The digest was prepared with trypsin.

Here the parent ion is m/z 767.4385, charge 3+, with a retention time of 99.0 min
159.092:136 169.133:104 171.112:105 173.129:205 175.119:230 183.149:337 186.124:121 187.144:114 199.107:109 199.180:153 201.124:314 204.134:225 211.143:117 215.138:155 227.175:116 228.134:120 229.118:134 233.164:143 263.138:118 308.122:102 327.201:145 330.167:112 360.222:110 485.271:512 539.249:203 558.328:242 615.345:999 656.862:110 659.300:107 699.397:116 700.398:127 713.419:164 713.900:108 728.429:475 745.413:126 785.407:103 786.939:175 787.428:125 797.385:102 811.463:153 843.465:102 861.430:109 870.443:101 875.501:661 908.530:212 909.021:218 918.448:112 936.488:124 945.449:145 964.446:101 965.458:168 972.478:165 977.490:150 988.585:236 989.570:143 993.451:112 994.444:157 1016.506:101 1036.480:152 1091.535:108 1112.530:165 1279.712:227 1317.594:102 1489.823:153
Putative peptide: AGIKDPTKPIGSFLFLGPTGVGK (0.99)
Theoretical neutral mass: 2299.2940 Da | Cleavages seen: 11 of 22 | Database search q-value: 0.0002 | Order not shown by the fragments: A1-D5, P6-K8, G11-F13, P18-T19, G20-V21, G22-K23
Explained peaks:
171.112,int. GI
183.149,int. PI-CO
186.124,y2-H2O
199.107,int. PT
204.134,y2
211.143,int. PI
327.201,int. PTK
360.222,y4
485.271,b5
558.328,y6
615.345,y7
656.862,b13^2+
713.419,b14^2+
728.429,y8
745.413,y15^2+
786.939,b15^2+
811.463,b8
875.501,y9
908.530,b9
988.585,y10
1279.712,y13
1489.823,y15